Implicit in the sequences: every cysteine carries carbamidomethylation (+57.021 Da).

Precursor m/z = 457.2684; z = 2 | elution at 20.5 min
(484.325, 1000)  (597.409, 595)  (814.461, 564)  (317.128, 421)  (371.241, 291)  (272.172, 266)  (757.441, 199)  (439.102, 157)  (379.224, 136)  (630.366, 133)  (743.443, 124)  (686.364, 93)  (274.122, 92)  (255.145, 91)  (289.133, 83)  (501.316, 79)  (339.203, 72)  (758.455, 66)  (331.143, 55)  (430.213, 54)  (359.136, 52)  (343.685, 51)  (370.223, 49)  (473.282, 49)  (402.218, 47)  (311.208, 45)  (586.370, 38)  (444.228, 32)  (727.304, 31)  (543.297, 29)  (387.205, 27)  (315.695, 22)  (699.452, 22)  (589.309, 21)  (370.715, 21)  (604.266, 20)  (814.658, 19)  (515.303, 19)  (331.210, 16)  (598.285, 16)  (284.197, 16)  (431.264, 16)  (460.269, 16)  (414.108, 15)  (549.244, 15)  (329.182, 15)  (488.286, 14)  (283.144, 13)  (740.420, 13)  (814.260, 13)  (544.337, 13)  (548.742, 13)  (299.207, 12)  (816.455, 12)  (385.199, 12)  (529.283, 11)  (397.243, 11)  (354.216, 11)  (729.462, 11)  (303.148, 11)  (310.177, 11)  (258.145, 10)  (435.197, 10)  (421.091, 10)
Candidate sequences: {"VGCIIVPR": 0.99}
Modifications: only the fixed ones; Molecular formula: C40H72N12O10S; Theoretical neutral mass: 912.5215 Da; Cleavages seen: 6 of 7; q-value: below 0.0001; From protein: Antibiotic biosynthesis protein (MXAN_3488, Q1D6P0); Location: 319-326; Order not shown by the fragments: P7-R8
Annotation:
272.172	y2+ +PR
371.241	y3+ +V
484.325	y4+ +I
597.409	y5+ +I
299.207	y5++
757.441	y6+ +C
379.224	y6++
814.461	y7+ +G
317.128	b3+ +VGC
430.213	b4+ +I
543.297	b5+ +I
255.145	y2-NH3+
354.216	y3-NH3+
740.420	y6-NH3+
289.133	a3+
402.218	a4+
515.303	a5+
274.122	internal CI
331.143	internal GCI
387.205	internal CII
444.228	internal GCII

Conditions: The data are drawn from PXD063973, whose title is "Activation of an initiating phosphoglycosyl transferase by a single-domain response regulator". Material from Myxococcus xanthus DK 1622 was analysed. Digested with trypsin. Instrument: Orbitrap Exploris 480; fragmentation: HCD.